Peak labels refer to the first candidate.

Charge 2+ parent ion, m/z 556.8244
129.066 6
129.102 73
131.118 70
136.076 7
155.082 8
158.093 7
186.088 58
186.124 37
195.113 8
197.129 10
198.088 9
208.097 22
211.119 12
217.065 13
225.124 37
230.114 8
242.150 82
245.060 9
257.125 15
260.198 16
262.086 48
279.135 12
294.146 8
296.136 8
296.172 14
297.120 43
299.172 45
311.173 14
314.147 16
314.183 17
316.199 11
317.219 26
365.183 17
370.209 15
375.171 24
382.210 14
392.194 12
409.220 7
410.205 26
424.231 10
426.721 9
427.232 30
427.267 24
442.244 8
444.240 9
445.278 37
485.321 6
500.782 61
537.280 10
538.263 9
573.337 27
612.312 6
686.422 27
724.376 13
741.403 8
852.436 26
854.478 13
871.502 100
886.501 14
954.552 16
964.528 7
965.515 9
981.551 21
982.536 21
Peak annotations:
  225.124 b2-17
  242.150 b2
  260.198 y2
  299.172 b3
  314.147 int. QGQ
  314.183 int. QGK
  317.219 y3
  370.209 int. QIQ
  409.220 b4-18
  410.205 b4-17
  427.232 b4
  427.267 y4-18
  442.244 int. QQGK
  445.278 y4
  573.337 y5
  686.422 y6
  854.478 y8-17
  871.502 y8
  964.528 b9-17
  981.551 b9
  982.536 y9-17
Proposed peptides: {"LQGQIQQGKL": "99%"}
Elemental formula: C48H85N15O15
Calculated monoisotopic mass: 1111.6350 Da
Error: -0.6 ppm
Matched intensity: 43%
Cleavages seen: 8 of 9
Source protein: Mitochondrial import receptor subunit TOM40 homolog (tomm-40, Q18090)
Position in protein: 112-121
Precursor neutral mass: 1111.634 Da
Residues the ladder does not order: L1-Q2

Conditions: Biological source: Caenorhabditis elegans. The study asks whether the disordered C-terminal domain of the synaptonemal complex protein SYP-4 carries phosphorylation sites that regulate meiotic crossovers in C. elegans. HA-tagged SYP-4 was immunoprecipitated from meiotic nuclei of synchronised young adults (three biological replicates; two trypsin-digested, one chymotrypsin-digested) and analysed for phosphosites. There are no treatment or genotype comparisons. Recorded for this sample: strain: syp-4::ha(ie29); gfp::cosa-1(meIs8); genotype: HA-tagged SYP-4, GFP-tagged COSA-1; material: meiotic nuclei from germline; time: young adult (48 hours after L1); medium: peptone-enriched nematode growth medium with E. coli OP50; treatment: bait: anti-HA antibody (SYP-4::HA); extract: anti-HA immunoprecipitation, in-gel digestion. Enzymatic digestion was performed using chymotrypsin.